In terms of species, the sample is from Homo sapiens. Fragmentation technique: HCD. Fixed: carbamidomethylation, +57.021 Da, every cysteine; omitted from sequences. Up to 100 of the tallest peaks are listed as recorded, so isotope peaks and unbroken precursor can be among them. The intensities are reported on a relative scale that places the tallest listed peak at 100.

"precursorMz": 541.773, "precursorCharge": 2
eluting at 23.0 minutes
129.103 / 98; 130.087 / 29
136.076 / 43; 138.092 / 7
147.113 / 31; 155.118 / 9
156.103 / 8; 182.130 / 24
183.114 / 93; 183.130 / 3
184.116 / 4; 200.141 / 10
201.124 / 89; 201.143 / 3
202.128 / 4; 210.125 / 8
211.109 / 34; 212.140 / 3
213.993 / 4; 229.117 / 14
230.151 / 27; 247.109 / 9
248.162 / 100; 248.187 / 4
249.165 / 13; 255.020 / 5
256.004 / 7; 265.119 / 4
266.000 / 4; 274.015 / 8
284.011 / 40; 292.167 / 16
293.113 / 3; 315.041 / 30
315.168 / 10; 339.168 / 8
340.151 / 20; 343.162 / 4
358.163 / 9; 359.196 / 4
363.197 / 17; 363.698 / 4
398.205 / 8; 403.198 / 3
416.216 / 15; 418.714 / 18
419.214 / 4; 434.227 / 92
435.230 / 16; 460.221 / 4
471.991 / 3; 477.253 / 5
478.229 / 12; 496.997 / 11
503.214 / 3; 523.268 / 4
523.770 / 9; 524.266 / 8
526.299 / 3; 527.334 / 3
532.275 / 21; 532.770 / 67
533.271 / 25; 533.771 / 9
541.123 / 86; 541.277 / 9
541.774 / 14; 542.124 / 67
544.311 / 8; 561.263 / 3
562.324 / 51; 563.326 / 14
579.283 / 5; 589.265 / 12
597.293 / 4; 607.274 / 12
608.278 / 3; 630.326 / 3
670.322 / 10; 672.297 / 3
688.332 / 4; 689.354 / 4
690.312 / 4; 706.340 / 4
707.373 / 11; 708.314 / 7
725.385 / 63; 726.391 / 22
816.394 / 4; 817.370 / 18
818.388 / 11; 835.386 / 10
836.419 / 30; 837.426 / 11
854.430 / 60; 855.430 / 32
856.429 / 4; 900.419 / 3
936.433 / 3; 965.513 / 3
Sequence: Q(deam)VEYKGETK (0.99)
Modified residues: deamidation on Q1
Elemental formula: C47H75N11O18
Theoretical neutral mass: 1081.5292 Da
Explained intensity: 65%
Bonds covered: 8 of 8
Precursor neutral mass: 1081.531 Da
Order not shown by the fragments: none
Ions assigned: 147.11 y1; 248.16 y2; 434.23 y4; 562.32 y5; 725.39 y6; 363.20 y6²⁺; 854.43 y7; 477.25 y8²⁺; 229.12 b2; 358.16 b3; 706.34 b6; 835.39 b7; 936.43 b8; 129.10 y1-H2O; 130.09 y1-NH3; 230.15 y2-H2O; 359.20 y3-H2O; 416.22 y4-H2O; 544.31 y5-H2O; 707.37 y6-H2O; 836.42 y7-H2O; 418.71 y7-H2O²⁺; 211.11 b2-H2O; 340.15 b3-H2O; 503.21 b4-H2O; 688.33 b6-H2O; 817.37 b7-H2O; 201.12 a2; 532.77 precursor-H2O²⁺; 541.77 precursor²⁺; 265.12 internal-EY-CO; 292.17 internal-YK; 293.11 internal-EY; 315.17 internal-KGE; 478.23 internal-EYKG; 136.08 imm(Y); 202.13 a2 M+1; 249.17 y2 M+1; 363.70 y6²⁺ M+1; 419.21 y7-H2O²⁺ M+1; 435.23 y4 M+1; 533.27 precursor-H2O²⁺ M+1; 533.77 precursor-H2O²⁺ M+2; 563.33 y5 M+1; 726.39 y6 M+1; 837.43 y7-H2O M+1; 855.43 y7 M+1; 856.43 y7 M+2